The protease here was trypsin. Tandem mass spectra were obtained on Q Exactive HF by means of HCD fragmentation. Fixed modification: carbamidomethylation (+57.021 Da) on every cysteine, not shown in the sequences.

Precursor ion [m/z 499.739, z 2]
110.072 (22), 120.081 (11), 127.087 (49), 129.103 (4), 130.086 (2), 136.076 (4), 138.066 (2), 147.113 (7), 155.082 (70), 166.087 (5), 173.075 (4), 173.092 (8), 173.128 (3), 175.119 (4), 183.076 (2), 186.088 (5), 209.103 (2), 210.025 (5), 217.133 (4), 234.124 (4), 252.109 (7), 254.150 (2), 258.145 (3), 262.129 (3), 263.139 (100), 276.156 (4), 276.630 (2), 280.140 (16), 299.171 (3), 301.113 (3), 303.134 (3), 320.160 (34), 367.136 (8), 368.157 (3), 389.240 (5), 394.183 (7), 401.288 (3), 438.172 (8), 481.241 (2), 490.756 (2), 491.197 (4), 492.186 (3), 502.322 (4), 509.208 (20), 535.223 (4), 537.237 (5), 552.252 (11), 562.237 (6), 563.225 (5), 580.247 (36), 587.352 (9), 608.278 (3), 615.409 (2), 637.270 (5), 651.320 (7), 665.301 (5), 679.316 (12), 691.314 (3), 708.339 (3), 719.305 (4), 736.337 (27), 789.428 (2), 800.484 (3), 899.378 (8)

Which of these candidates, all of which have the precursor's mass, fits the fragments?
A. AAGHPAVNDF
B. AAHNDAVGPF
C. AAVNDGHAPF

Best fit: B
Matched b and y ion counts: 1 for A, 9 for B and 4 for C.

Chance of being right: 0.99
What each peak is: Imm-H (110.072), Imm-F (120.081), internal GP-28 (127.087), internal GP (155.082), y1 (166.087), internal AH (209.103), internal HN (252.109), internal VGP (254.150), b3-18 (262.129), y2 (263.139), b3 (280.140), internal NDA (301.113), y3 (320.160), internal HND (367.136), b4 (394.183), internal AHND (438.172), b5-18 (491.197), b5-17 (492.186), b5 (509.208), a6 (552.252), b6-18 (562.237), b6-17 (563.225), b6 (580.247), a7 (651.320), b7 (679.316), a8 (708.339), b8-17 (719.305), b8 (736.337)